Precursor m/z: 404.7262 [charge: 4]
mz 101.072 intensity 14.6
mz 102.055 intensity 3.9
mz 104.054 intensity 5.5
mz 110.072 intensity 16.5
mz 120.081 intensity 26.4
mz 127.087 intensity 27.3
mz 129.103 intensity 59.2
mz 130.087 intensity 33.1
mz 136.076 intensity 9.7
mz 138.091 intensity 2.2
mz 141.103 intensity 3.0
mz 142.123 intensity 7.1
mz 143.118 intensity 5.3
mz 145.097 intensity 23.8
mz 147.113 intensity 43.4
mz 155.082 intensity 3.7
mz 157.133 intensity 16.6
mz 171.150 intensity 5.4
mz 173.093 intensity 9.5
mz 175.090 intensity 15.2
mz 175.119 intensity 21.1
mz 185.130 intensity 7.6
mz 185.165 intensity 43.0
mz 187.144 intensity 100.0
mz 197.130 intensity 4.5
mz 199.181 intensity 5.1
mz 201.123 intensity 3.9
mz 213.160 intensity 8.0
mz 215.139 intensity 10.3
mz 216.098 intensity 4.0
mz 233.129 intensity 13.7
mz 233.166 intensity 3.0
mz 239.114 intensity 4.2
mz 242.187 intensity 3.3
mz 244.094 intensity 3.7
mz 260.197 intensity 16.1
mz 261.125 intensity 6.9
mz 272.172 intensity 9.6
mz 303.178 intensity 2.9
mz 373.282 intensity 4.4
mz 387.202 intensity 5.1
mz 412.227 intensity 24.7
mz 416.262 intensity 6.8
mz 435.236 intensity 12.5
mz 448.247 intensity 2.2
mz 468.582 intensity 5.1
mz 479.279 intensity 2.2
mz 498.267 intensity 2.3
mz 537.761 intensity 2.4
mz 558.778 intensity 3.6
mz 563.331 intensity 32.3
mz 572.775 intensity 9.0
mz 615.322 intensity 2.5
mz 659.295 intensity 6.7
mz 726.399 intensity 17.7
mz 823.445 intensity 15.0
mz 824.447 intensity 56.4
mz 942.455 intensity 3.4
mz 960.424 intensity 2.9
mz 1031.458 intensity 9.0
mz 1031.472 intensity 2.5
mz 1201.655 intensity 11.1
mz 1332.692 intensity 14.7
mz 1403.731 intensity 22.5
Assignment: VLAMNRGEKEDILK
Probability: 0.90
Calculated monoisotopic mass: 1614.8763 Da
Mass error: -0.4 ppm
Bond coverage: 6 of 13
Neutral mass: 1614.876 Da
Order taken from the database: V1-L2, N5-D11
Fragment matches: imm. E = 102.055 | imm. M = 104.054 | y1-H2O = 129.103 | y1-NH3 = 130.087 | y1 = 147.113 | a2 = 185.165 | y3++ = 187.144 | b2 = 213.160 | y2-H2O = 242.187 | y2 = 260.197 | y3 = 373.282 | y12+++ = 468.582 | y10 = 1201.655 | y11 = 1332.692 | y12 = 1403.731

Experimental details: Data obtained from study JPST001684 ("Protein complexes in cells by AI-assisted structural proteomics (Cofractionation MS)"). The sample was prepared from Bacillus subtilis subsp. subtilis str. 168. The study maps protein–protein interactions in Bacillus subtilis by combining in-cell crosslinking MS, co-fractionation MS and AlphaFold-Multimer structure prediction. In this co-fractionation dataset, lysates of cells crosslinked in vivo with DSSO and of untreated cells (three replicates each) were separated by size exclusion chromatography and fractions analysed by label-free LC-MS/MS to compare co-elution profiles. Sample details: strain: 168. Protease for the digest: trypsin. Source instrument: Q Exactive.